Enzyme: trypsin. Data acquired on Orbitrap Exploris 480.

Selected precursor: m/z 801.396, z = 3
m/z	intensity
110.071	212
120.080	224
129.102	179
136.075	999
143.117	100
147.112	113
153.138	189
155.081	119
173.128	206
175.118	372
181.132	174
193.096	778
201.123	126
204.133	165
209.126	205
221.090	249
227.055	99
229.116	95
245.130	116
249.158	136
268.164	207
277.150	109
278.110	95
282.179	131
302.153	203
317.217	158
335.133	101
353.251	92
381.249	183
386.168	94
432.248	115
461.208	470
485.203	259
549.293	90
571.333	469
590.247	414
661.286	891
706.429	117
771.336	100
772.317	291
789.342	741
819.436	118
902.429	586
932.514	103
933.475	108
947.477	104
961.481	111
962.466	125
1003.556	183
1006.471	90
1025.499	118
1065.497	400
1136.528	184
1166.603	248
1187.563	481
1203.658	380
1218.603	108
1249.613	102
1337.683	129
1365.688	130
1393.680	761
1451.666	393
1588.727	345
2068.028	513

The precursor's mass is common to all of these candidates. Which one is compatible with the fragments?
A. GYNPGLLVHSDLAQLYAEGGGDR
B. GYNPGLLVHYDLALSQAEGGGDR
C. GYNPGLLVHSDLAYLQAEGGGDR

C, GYNPGLLVHSDLAYLQAEGGGDR. The matched b and y ions number 13 for A, 10 for B and 15 for C.

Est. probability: 99%
Fragment annotation: immonium Y (136.075), y7 (661.286), a2 (193.096), y8 (789.342), y9 (902.429), y20 (2068.028), y5 (461.208), y6 (590.247), y10 (1065.497), y14 (1451.666), y1 (175.118), y15 (1588.727), y8-NH3 (772.317), b2 (221.090), immonium H (110.071), PGL internal (268.164), y11 (1136.528), PGLL internal (381.249), b13 (1337.683), DL-CO internal (201.123), b18-H2O++ (962.466), PG internal (155.081), y12 (1249.613), b3 (335.133), y8-H2O (771.336), YN internal (278.110), DL internal (229.116), y8-H2O++ (386.168)